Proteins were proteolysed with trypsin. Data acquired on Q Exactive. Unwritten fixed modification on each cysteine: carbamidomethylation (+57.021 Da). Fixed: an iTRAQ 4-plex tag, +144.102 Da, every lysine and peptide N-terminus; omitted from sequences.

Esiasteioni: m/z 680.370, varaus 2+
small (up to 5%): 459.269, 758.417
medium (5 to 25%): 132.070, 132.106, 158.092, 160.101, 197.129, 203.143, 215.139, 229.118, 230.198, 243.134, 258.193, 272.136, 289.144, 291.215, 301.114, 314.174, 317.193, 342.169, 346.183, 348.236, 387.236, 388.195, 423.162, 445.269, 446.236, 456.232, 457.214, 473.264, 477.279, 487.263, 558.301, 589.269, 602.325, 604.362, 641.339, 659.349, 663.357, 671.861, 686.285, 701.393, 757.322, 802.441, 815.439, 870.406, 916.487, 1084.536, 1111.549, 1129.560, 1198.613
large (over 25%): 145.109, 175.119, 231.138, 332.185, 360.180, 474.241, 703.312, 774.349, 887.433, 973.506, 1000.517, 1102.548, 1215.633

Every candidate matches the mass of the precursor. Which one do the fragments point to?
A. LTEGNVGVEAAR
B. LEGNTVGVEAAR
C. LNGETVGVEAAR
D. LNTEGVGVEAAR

Option: B; peptide: LEGNTVGVEAAR. b and y ions with a match: 10 for A, 15 for B, 12 for C and 10 for D.

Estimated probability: 0.99
Labelled peaks:
175.119,y1
317.193,y3
446.236,y4
602.325,y6
701.393,y7
802.441,y8
916.487,y9
973.506,y10
1102.548,y11
258.193,b1
387.236,b2
558.301,b4
659.349,b5
758.417,b6
815.439,b7
158.092,y1-NH3
1084.536,y11-H2O
641.339,b5-H2O
230.198,a1
671.861,parent-NH3++
301.114,internal EGN
145.109,whole tag